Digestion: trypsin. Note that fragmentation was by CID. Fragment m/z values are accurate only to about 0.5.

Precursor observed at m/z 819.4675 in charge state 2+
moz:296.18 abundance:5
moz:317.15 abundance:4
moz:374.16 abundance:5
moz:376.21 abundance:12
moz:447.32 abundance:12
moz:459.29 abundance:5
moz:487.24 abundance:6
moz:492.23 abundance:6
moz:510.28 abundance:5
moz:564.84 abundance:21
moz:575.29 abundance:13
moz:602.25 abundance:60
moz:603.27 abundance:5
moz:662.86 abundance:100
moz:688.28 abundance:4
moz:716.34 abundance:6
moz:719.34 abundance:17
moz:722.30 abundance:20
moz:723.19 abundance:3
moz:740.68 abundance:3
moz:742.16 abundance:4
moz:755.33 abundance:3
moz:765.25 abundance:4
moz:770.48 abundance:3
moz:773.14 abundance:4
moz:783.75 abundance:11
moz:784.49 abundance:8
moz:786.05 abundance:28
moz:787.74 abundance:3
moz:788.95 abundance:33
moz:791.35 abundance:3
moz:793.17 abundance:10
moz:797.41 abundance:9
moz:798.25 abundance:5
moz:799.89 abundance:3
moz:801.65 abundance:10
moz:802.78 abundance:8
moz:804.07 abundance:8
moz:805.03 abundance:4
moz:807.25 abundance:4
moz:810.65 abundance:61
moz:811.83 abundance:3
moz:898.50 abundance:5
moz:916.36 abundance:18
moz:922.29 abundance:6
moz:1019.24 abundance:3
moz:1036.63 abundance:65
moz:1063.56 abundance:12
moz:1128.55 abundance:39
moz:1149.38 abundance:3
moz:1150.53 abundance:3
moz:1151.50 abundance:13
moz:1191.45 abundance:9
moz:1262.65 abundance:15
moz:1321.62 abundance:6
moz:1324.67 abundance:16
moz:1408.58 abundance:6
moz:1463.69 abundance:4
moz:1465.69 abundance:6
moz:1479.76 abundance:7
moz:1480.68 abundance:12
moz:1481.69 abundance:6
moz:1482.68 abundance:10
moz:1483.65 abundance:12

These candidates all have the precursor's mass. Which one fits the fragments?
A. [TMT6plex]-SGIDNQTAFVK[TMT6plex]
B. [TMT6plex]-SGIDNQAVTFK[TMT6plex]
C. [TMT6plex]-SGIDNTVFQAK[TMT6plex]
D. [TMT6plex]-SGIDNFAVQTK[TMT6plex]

Final answer: C, [TMT6plex]-SGIDNTVFQAK[TMT6plex]. Matching the b and y ions to the spectrum gives 11 for A, 12 for B, 17 for C and 11 for D.

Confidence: confident, 99%
Peak annotations: 317.15 is b1; 374.16 is b2; 376.21 is y1; 447.32 is y2; 459.29 is a3; 487.24 is b3; 575.29 is y3; 602.25 is b4; 603.27 is b4 13C; 688.28 is a5; 716.34 is b5; 722.30 is y4; 723.19 is y4 13C; 810.65 is precursor-H2O 2+; 898.50 is b7-H2O; 916.36 is b7; 1036.63 is y7; 1063.56 is b8; 1151.50 is y8; 1191.45 is b9; 1262.65 is b10; 1321.62 is y10